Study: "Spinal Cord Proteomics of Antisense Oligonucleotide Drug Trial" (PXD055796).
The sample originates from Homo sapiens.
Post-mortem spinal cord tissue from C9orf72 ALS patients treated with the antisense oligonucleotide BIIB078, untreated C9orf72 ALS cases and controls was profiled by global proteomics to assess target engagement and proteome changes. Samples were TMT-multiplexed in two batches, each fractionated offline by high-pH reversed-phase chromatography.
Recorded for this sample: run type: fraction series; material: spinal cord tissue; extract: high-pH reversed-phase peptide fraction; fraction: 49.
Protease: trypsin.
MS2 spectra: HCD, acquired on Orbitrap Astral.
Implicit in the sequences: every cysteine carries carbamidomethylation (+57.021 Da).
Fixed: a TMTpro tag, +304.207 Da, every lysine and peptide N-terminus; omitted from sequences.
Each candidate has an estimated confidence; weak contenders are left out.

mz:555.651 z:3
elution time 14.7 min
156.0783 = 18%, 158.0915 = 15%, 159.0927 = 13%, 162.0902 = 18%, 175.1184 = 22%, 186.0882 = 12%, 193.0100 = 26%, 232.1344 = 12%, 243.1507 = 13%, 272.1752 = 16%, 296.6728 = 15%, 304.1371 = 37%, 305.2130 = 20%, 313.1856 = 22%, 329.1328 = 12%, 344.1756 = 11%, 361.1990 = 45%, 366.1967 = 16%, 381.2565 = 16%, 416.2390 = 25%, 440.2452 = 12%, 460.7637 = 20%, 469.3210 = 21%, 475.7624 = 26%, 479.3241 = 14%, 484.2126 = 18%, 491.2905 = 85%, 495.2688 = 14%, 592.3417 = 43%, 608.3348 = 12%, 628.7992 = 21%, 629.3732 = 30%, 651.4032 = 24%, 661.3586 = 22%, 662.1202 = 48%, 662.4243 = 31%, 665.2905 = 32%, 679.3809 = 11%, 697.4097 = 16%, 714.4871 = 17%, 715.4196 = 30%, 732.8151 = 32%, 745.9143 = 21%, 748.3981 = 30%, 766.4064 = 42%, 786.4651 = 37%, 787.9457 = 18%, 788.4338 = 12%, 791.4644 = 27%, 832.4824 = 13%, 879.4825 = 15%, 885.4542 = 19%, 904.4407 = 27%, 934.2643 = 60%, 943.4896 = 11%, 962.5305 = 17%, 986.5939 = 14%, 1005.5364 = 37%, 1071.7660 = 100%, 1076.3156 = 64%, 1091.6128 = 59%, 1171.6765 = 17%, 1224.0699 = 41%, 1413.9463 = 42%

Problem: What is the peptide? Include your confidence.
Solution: WTSSIAQLLWR
Match probability: 99%
Lower-ranked matches: nothing close

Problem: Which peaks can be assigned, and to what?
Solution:
mz,ion
158.0915,y1-NH3
159.0927,W immonium
175.1184,y1
305.2130,whole tag
313.1856,int(IAQ)
344.1756,y2-NH3
361.1990,y2
491.2905,b1
592.3417,b2
661.3586,b3-H2O
679.3809,b3
715.4196,y5
748.3981,b4-H2O
766.4064,b4
786.4651,y6
879.4825,b5
986.5939,y8

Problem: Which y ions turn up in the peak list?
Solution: y1, y2, y5, y6 and y8.

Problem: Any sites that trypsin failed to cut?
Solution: It has none.

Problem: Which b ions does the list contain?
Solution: b1, b2, b3, b4 and b5.

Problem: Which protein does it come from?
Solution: Rho guanine nucleotide exchange factor 40 (ARHGEF40, Q8TER5), residues 1363 to 1373.